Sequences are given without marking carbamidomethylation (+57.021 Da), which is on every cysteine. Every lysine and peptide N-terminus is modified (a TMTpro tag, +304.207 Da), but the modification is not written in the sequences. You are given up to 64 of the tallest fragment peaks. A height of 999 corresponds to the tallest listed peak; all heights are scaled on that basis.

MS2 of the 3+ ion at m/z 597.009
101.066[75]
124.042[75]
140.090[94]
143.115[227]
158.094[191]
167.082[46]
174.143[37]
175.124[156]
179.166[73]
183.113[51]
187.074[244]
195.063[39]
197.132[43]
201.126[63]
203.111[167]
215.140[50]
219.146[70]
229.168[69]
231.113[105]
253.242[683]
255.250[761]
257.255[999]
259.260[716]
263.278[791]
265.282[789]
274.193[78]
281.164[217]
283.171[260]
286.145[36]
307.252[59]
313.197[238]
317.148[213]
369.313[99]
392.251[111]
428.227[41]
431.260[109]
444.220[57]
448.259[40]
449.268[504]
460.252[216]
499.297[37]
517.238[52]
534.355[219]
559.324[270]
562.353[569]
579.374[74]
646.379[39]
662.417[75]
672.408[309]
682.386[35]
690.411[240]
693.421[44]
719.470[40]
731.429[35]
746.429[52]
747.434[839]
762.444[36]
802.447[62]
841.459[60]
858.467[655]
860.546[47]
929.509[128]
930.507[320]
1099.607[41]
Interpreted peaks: y4 = 460.252, y5 = 559.324, y6 = 672.408, y8 = 858.467, y9 = 929.509, y11 = 1099.607, b1 = 392.251, b2 = 449.268, b3 = 562.353, b4 = 690.411, b5 = 747.434, y1-NH3 = 158.094, b2-H2O = 431.260, a3 = 534.355, a4 = 662.417
Peptide candidates:
* SGLQGLAGEIVGEVR (prob. 0.99)
Mods: only the fixed ones; Formula: C71[13C]7H134N20[15N]2O25; Theoretical neutral mass: 1788.0066 Da; Intensity explained: 34%; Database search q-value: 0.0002; Precursor neutral mass: 1788.005 Da; Residues the ladder does not order: G8-E9, G12-R15

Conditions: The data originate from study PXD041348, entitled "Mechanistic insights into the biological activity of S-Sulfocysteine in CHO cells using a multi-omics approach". Taxon: Cricetulus griseus. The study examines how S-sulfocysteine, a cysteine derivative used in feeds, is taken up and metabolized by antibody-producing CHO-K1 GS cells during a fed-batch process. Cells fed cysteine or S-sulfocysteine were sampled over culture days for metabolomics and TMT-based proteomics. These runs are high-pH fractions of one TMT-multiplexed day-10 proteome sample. Sample conditions: run type: fraction series; strain: CHO-K1 GS; material: cells; extract: tryptic peptides, high pH reversed-phase fraction; fraction: fraction 2. Digestion: trypsin. Acquisition was done on timsTOF Pro.